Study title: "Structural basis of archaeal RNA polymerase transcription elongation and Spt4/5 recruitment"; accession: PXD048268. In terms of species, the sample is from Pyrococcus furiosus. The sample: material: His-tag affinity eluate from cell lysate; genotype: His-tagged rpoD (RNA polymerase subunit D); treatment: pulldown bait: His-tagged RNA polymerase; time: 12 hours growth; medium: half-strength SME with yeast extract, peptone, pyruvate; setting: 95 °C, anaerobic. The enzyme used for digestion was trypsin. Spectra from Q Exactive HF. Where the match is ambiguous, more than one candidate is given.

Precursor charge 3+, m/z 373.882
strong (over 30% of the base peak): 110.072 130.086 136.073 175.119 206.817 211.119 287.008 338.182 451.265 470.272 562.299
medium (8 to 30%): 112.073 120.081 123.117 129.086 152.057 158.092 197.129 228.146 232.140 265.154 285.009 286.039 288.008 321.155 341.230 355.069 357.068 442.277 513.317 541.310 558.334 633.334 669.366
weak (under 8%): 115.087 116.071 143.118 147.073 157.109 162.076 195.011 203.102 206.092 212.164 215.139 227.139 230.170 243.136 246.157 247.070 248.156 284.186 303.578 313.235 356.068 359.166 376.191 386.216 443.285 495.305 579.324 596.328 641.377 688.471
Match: ARLEAQIYR (99%)
Elemental formula: C49H82N16O14
Cleavages seen: 7 of 8
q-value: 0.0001
Neutral mass: 1118.624 Da
Residues the ladder does not order: A1-R2
Ions assigned: {"y1+": 175.119, "y2+": 338.182, "y3+": 451.265, "y4+": 579.324, "b2+": 228.146, "b3+": 341.230, "b4+": 470.272, "b5+": 541.310, "b6+": 669.366, "y1-H2O+": 157.109, "y1-NH3+": 158.092, "y2-NH3+": 321.155, "y4-NH3+": 562.299, "y5-NH3+": 633.334, "b2-NH3+": 211.119, "a3+": 313.235, "a4+": 442.277, "a5+": 513.317, "a6+": 641.377, "int LE-CO": 215.139, "int LE": 243.136, "imm. Y": 136.073}